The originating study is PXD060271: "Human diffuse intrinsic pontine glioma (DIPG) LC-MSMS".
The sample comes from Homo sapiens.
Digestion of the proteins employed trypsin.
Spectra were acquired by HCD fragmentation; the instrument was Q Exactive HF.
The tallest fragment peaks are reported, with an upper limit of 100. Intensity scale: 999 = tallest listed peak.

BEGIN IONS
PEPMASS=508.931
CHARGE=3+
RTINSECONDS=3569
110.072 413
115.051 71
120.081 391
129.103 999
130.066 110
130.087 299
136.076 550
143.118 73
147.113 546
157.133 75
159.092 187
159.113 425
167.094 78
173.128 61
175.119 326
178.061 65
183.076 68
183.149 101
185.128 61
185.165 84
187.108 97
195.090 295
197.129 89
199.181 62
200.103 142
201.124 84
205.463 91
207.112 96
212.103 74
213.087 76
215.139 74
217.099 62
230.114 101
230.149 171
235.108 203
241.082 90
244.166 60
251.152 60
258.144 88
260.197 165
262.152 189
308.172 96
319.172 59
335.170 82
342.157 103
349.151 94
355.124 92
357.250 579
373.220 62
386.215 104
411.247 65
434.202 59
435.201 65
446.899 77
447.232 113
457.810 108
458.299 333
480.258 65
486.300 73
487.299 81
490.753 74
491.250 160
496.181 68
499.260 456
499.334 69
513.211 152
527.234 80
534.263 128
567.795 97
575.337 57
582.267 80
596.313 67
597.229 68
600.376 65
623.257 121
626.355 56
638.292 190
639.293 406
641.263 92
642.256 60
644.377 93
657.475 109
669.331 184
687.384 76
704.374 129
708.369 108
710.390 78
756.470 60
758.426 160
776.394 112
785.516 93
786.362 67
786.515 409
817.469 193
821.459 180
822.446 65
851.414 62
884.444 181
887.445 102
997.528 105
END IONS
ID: SVFGHIC[+71.0371]SHLTPR
Probability: 0.99
Formula: C67H105N21O18S | Bond coverage: 9 of 12 | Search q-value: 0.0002 | Protein: Myb-binding protein 1A (MYBBP1A, Q9BQG0) | Species: Homo sapiens | Residues the ladder does not order: S1-V2, S8-H9, T11-P12
Assignments: immonium H = 110.072 | immonium F = 120.081 | a2 = 159.113 | y1 = 175.119 | b2 = 187.108 | y3 = 373.220 | y11+++ = 446.899 | y11+++ iso1 = 447.232 | y4 = 486.300 | y8-NH3++ = 490.753 | y8++ = 499.260 | y9++ = 567.795 | y10++ = 596.313 | y6 = 710.390 | y7 = 884.444 | y8 = 997.528